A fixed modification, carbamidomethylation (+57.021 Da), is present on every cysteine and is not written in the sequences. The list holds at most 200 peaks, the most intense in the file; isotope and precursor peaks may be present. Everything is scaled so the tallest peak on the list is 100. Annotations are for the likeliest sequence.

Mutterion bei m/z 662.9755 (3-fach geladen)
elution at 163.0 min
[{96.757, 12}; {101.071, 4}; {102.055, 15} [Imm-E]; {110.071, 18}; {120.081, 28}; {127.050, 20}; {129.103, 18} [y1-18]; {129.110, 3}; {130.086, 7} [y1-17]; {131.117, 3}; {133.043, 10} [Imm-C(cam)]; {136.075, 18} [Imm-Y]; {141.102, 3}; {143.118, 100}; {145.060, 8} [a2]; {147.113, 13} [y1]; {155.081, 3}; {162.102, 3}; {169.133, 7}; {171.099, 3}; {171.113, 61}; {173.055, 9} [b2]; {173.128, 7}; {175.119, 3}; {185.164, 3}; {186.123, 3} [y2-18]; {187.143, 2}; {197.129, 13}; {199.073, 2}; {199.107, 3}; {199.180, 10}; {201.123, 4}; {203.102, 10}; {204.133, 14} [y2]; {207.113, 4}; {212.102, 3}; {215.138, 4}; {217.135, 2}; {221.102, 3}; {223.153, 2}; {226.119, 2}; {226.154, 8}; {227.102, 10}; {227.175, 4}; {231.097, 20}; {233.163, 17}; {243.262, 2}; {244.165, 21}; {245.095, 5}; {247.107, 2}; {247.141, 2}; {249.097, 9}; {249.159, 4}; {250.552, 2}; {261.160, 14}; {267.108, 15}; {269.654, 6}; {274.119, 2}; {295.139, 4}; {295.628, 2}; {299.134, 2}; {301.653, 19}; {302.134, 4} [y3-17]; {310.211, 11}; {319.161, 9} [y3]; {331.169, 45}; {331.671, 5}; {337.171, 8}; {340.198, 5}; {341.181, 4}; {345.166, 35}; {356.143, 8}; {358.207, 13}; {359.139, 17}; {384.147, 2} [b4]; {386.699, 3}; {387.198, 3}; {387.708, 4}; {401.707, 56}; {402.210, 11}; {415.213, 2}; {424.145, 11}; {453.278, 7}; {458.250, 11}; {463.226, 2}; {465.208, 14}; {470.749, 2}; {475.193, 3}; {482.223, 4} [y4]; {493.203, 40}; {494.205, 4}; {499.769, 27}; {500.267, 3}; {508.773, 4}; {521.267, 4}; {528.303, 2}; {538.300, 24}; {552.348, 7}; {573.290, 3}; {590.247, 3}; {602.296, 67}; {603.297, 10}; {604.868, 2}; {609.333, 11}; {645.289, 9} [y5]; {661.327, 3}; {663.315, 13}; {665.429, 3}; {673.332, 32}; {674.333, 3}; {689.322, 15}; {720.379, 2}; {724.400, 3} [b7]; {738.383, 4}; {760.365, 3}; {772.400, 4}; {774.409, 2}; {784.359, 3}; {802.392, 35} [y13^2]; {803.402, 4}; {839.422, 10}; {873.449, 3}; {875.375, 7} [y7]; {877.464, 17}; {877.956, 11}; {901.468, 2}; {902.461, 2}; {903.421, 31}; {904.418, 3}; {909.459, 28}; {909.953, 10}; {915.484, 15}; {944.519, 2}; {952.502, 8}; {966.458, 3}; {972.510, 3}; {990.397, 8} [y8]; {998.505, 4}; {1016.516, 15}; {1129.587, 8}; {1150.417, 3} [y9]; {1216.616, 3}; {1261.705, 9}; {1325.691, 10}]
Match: GDPNKLVLCDTEYYDGK
Reliability: 90%
Modifications: only the fixed ones | Elemental formula: C86H131N21O31S | Error: +0.3 ppm | Intensity explained: 13% | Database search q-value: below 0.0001 | Protein: Glutamine synthetase (TRIADDRAFT_49883, B3RP27) | Location: 74-90 | Order not fixed by the main ion series: G1-D2, P3-N4, K5-V7, T11-E12

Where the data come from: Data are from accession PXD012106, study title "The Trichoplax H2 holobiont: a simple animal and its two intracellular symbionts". The sample was sourced from Trichoplax sp. H2. Experimental condition: material: whole animals. Enzyme: trypsin. Fragmentation was carried out by HCD, with Q Exactive as the instrument.